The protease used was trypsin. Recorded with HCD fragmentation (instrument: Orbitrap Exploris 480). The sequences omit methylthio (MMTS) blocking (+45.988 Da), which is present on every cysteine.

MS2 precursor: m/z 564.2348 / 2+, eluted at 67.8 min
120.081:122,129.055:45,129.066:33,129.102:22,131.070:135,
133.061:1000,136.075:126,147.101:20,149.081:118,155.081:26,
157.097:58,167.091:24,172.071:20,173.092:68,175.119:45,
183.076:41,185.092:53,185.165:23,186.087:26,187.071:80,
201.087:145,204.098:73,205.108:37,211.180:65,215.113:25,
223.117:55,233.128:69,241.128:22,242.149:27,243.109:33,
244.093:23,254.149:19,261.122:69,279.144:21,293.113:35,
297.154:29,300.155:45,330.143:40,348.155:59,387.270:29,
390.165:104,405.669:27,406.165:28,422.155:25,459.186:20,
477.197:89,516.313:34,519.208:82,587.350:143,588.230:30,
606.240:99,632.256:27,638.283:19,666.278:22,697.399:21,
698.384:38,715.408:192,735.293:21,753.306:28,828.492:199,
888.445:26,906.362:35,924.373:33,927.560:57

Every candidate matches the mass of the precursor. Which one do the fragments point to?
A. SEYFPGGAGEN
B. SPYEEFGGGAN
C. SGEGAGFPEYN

(B)
b and y ion matches: 2 for A, 9 for B and 2 for C.

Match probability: 99%
Matched peaks: 120.081: imm F, 129.066: int. GA, 133.061: y1, 136.075: imm Y, 157.097: a2, 172.071: int. GGG, 185.092: b2, 186.087: y2-H2O, 187.071: y2-NH3, 204.098: y2, 243.109: y3-H2O, 244.093: y3-NH3, 261.122: y3, 293.113: int. YE, 330.143: b3-H2O, 348.155: b3, 390.165: int. PYE, 422.155: int. YEE, 459.186: b4-H2O, 477.197: b4, 519.208: int. PYEE, 588.230: b5-H2O, 606.240: b5, 666.278: int. PYEEF, 735.293: b6-H2O, 753.306: b6, 906.362: b9-H2O, 924.373: b9